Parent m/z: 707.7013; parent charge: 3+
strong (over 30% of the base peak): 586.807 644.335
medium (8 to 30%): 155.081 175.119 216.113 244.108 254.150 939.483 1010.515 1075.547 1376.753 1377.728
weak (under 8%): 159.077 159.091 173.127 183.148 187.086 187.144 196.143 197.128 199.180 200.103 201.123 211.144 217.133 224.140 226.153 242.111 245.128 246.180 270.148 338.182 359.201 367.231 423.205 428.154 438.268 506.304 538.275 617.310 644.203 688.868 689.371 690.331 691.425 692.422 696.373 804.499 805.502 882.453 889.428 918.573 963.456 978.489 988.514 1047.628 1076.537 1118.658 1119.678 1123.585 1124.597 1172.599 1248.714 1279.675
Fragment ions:
175.119,y1 +R
696.373,y6
882.453,y7 +W
939.483,y8 +G
1010.515,y9 +A
1123.585,y10 +I
1279.675,y12 +GV
1376.753,y13 +P
688.868,y13^2
244.108,b2 +GW
423.205,y3-H2O
428.154,b4-H2O
216.113,a2
254.150,internal VPG
367.231,internal PGVI
438.268,internal PGVIA
159.091,imm. W
689.371,y13^2+i
1124.597,y10+i
First choice: GWDSVTVPGVIAGWAALHER
Confidence: good
Elemental formula: C97H145N27O27
Order not shown by the fragments: G1-W2, D3-V7, G9-V10, A15-E19

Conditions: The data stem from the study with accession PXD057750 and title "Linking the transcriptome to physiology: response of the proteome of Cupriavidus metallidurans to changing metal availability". In terms of species, the sample is from Cupriavidus metallidurans CH34. Conditions of this sample: medium: Tris-buffered mineral salt medium with sodium gluconate. The proteins had been digested by trypsin. Data were collected with HCD fragmentation on Orbitrap Exploris 480.